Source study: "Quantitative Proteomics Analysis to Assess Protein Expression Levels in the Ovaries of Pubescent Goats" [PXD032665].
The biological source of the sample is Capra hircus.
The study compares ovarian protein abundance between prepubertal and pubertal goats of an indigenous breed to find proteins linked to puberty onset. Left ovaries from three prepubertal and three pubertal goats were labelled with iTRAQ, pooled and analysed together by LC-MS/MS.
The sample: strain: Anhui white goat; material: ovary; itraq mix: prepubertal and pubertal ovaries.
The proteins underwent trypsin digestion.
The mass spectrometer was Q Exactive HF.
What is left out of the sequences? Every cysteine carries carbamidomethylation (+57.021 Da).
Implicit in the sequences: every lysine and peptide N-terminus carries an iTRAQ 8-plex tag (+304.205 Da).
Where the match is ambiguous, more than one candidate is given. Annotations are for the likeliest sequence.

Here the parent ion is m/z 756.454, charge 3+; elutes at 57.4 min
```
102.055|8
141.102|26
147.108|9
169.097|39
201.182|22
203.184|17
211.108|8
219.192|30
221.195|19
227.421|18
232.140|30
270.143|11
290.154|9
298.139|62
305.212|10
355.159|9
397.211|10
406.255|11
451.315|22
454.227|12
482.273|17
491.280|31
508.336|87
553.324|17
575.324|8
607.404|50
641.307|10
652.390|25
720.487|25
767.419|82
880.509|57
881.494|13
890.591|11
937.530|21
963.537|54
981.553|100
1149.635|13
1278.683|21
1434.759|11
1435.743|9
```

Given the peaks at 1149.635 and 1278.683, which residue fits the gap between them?
The gap amounts to 129.048; the matching residue is glutamate (E) at residue mass 129.043.

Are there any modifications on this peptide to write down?
Yes, list deamidation on N4.

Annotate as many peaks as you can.
451.32 y1
508.34 y2
607.40 y3
720.49 y4
890.59 y6
406.26 b1
553.32 b2
652.39 b3
767.42 b4
880.51 b5
981.55 b6
1149.64 b8
1278.68 b9
1434.76 b11
963.54 b6-H2O
141.10 int(PA-CO)
169.10 int(PA)
270.14 int(TPA)
298.14 int(PAE)
454.23 int(PAEVG)
102.06 imm. E
305.21 cleaved tag

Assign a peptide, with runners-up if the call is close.
TFVN[Deamidated]ITPAEVGILVGK (secure, 99%)

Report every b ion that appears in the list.
b1, b2, b3, b4, b5, b6, b8, b9 and b11.

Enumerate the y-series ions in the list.
y1, y2, y3, y4 and y6.

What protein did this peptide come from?
Profilin (A0A8C2SCV2), residues 39 to 54; the same sequence is also encoded elsewhere (other genes: 2).